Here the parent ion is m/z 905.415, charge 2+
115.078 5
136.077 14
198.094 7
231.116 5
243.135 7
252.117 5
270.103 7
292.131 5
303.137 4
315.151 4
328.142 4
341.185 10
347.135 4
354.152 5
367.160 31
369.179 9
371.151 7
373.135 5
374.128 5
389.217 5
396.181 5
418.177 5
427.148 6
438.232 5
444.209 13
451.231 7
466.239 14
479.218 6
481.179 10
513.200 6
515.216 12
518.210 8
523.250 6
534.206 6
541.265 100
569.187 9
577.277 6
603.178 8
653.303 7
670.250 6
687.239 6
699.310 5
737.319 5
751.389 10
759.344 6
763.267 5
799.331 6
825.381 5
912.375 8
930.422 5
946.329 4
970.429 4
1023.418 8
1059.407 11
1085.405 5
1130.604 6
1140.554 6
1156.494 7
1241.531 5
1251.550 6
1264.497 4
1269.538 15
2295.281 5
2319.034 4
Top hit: EEGEAGDEELPLPPGDVG (confidence 0.90)
Mods: none
Chemical formula: C76H116N18O33
Bond coverage: 5 of 17
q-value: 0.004
Species: Homo sapiens
Measured neutral mass: 1808.815 Da
Order taken from the database: E1-E9, P14-G18
Ions assigned:
115.078 5 unassigned
136.077 14 unassigned
198.094 7 unassigned
231.116 5 unassigned
243.135 7 unassigned
252.117 5 unassigned
270.103 7 unassigned
292.131 5 unassigned
303.137 4 unassigned
315.151 4 unassigned
328.142 4 unassigned
341.185 10 unassigned
347.135 4 unassigned
354.152 5 unassigned
367.160 31 int(PPGD)
369.179 9 int(PGDV)
371.151 7 unassigned
373.135 5 int(EAGD)
374.128 5 unassigned
389.217 5 unassigned
396.181 5 unassigned
418.177 5 unassigned
427.148 6 b4-H2O
438.232 5 unassigned
444.209 13 y5
451.231 7 unassigned
466.239 14 unassigned
479.218 6 unassigned
481.179 10 unassigned
513.200 6 unassigned
515.216 12 unassigned
518.210 8 unassigned
523.250 6 y6-H2O
534.206 6 unassigned
541.265 100 y6
569.187 9 unassigned
577.277 6 unassigned
603.178 8 unassigned
653.303 7 unassigned
670.250 6 b7-H2O
687.239 6 unassigned
699.310 5 unassigned
737.319 5 unassigned
751.389 10 y8
759.344 6 unassigned
763.267 5 unassigned
799.331 6 unassigned
825.381 5 unassigned
912.375 8 unassigned
930.422 5 unassigned
946.329 4 b9
970.429 4 unassigned
1023.418 8 unassigned
1059.407 11 b10
1085.405 5 unassigned
1130.604 6 unassigned
1140.554 6 unassigned
1156.494 7 b11
1241.531 5 unassigned
1251.550 6 b12-H2O
1264.497 4 unassigned
1269.538 15 b12
2295.281 5 unassigned
2319.034 4 unassigned

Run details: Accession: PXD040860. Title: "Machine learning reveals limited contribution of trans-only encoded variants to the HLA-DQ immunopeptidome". Origin (species): Homo sapiens. Sample conditions: run type: fraction series; strain: IHW09023; material: HLA-homozygous B lymphoblastoid cells; medium: RPMI with 15% fetal bovine serum and sodium pyruvate; extract: HLA-DQ-bound peptides (SPVL3 antibody affinity eluate); fraction: RP-HPLC fraction 22. The peptides went into the measurement without being digested by a protease. Data were collected on TripleTOF 5600.